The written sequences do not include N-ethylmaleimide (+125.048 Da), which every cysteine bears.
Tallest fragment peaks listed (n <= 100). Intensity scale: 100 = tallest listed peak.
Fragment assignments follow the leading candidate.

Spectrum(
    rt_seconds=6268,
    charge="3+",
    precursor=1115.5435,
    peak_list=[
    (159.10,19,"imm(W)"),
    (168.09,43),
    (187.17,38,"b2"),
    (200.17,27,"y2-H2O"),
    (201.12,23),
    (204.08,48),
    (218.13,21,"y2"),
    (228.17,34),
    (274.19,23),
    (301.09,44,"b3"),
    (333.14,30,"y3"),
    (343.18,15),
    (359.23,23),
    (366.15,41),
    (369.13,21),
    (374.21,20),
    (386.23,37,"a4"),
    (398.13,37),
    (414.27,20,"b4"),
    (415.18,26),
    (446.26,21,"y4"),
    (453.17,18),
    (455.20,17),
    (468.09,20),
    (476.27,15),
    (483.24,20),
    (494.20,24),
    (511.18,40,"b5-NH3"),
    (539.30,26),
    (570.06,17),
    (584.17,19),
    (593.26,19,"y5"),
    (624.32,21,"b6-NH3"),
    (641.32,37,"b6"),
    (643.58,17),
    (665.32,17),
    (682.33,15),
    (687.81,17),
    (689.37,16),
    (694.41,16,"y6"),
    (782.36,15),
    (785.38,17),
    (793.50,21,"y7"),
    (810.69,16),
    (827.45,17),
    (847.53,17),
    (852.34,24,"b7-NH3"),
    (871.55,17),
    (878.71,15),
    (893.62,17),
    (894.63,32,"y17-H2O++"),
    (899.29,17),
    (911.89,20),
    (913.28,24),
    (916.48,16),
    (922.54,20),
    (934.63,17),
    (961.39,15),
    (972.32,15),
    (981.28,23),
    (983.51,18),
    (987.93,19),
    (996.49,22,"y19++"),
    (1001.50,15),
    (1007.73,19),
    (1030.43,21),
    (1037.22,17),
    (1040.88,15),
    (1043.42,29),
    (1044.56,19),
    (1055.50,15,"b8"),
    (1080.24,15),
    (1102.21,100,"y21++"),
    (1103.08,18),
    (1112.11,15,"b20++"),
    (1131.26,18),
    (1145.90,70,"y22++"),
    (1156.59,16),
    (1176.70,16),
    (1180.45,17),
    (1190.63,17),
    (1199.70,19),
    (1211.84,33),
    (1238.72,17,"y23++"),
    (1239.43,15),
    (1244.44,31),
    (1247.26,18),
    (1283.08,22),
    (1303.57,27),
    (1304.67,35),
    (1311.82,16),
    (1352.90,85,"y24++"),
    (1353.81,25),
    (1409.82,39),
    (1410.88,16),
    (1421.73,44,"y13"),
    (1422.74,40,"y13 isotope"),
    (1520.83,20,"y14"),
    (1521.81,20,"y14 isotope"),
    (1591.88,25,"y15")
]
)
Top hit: GENINICWSPDGQTIAVGNKDDVVTFIDAK (confidence 0.99)
Formula: C146H226N38O50S; Monoisotopic mass: 3343.6031 Da; Precursor error: +1.7 ppm; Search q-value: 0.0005; Observed mass: 3343.609 Da; Order taken from the database: G1-E2, N5-I6, P10-D11, G12-I15, G18-K20, D21-V23, A29-K30

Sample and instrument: Species in the dataset: Homo sapiens and Mus musculus. In situ TCA precipitation, lysis with NEM thiol blocking, acetone re-precipitation, in-gel trypsin digestion; C18 nanoLC 130-min gradient, Orbitrap Fusion Lumos with FAIMS (-40/-55/-70 V), DDA with HCD and ion-trap MS2. The sample: extract: in-gel tryptic digest. Proteolysis was carried out with trypsin. Fragmentation was carried out by HCD, with Orbitrap Fusion Lumos as the instrument. Fragment m/z values are accurate only to about 0.5.